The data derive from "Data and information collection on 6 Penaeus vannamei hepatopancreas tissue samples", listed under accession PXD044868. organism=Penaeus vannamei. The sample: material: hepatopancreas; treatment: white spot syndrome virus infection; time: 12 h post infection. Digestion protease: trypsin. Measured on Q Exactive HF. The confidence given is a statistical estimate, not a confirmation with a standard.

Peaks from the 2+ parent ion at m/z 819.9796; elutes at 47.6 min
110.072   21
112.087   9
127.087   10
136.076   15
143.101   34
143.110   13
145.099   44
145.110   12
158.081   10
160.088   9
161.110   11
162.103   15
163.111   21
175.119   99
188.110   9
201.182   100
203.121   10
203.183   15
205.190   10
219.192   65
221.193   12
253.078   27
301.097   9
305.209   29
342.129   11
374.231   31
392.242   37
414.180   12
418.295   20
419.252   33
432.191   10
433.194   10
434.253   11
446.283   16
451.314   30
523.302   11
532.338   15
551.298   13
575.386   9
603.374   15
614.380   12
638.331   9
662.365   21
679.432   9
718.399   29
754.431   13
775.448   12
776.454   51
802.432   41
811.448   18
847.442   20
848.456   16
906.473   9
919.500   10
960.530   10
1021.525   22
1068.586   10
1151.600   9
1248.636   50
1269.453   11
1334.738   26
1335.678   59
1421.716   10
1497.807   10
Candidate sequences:
1. [iTRAQ8plex]-NLADEIK[iTRAQ8plex]DL, probability 0.85
Mass error: -0.2 ppm | Intensity explained: 13% | Neutral mass: 1637.945 Da
Fragment assignments: [(419.252, "b(1)"), (718.399, "b(4)"), (305.209, "cleaved tag"), (847.442, "b(5)"), (532.338, "b(2)"), (603.374, "b(3)"), (754.431, "b(8)(2+)"), (960.530, "b(6)"), (679.432, "y(3)"), (575.386, "a(3)")]